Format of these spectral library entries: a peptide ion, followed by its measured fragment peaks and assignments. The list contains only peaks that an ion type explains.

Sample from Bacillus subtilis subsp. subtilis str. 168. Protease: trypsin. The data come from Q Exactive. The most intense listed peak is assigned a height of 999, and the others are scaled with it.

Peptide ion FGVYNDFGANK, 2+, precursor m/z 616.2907
120.081 / 999 (immonium F);
129.103 / 233 (y1-18);
130.087 / 94 (y1-17);
136.076 / 360 (immonium Y);
147.112 / 81 (y1);
177.102 / 133 (a2);
205.098 / 427 (b2);
261.155 / 188 (y2);
304.165 / 114 (b3);
389.213 / 104 (y4);
536.281 / 164 (y5);
765.355 / 150 (y7);
928.409 / 166 (y8)
How sure: 99%

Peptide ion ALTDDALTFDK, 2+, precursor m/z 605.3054
120.081 / 105 (immonium F);
129.102 / 207 (y1-18);
130.087 / 124 (y1-17);
147.113 / 169 (y1);
157.134 / 999 (a2);
185.129 / 330 (b2);
187.144 / 41 (internal-LT-28);
189.087 / 51 (internal-TD-28);
215.139 / 68 (internal-LT);
217.082 / 49 (internal-TD);
262.140 / 136 (y2);
286.175 / 72 (b3);
302.100 / 27 (internal-DDA);
332.106 / 41 (internal-TDD);
383.193 / 23 (b4-18);
403.147 / 47 (internal-TDDA);
409.208 / 130 (y3);
510.256 / 140 (y4);
623.342 / 52 (y5);
694.381 / 56 (y6);
809.409 / 158 (y7);
924.433 / 73 (y8);
1025.474 / 369 (y9)
How sure: 99%